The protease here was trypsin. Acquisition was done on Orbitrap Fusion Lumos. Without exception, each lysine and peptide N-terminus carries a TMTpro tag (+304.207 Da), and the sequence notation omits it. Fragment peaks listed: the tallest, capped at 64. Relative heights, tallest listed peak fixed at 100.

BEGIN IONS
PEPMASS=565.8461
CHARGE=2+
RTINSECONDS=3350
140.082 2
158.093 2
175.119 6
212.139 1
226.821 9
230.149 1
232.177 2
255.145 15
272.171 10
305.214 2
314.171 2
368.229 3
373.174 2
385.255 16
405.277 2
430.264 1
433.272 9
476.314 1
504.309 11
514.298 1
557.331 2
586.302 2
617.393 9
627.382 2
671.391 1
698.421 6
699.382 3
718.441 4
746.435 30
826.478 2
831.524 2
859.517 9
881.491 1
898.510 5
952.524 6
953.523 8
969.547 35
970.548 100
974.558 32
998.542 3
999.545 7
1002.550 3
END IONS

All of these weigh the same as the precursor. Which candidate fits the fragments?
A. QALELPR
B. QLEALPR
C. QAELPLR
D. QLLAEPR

Answer: A

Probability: 99%
Assignments: 175.119 y_1 | 272.171 y_2 | 385.255 y_3 | 514.298 y_4 | 627.382 y_5 | 698.421 y_6 | 433.272 b_1 | 504.309 b_2 | 617.393 b_3 | 746.435 b_4 | 859.517 b_5 | 158.093 y_1-NH3 | 255.145 y_2-NH3 | 368.229 y_3-NH3 | 405.277 a_1 | 476.314 a_2 | 718.441 a_4 | 831.524 a_5 | 557.331 precursor-NH3(2+) | 314.171 internal ALE | 305.214 tag ion